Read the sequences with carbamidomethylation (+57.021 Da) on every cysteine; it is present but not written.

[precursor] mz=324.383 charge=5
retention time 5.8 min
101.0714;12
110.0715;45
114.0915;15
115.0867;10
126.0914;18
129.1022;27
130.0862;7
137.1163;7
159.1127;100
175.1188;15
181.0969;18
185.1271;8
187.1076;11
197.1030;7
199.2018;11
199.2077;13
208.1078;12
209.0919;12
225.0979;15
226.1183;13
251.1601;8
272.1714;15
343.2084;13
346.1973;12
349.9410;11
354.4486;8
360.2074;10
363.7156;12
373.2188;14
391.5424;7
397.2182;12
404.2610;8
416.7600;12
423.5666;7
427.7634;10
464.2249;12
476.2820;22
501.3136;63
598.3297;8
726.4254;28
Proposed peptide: SVQPQSHKPQPTRK [good, 90%]
Modified residues: none; Molecular formula: C69H116N24O21; Monoisotopic mass: 1616.8747 Da; Explained intensity: 56%; Cleavages seen: 6 of 13; From protein: La-related protein 1 (LARP1, Q6PKG0); Position in protein: 186-199; Species: Homo sapiens; Measured neutral mass: 1616.879 Da
Peak assignments:
  101.0714 Imm-Q
  110.0715 Imm-H
  129.1022 y1-H2O
  130.0862 y1-NH3
  159.1127 a2
  187.1076 b2
  197.1030 internal SH-CO
  225.0979 internal SH
  226.1183 internal QP
  251.1601 y4 2+
  360.2074 y9 3+
  363.7156 y6 2+
  404.2610 y3
  427.7634 y7 2+
  501.3136 y4
  726.4254 y6

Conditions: This one is from Homo sapiens. Sample details: strain: HEK293; material: cells; method: SILAC labelling; fraction: 03. Digested with trypsin. The peptide ions were fragmented by HCD.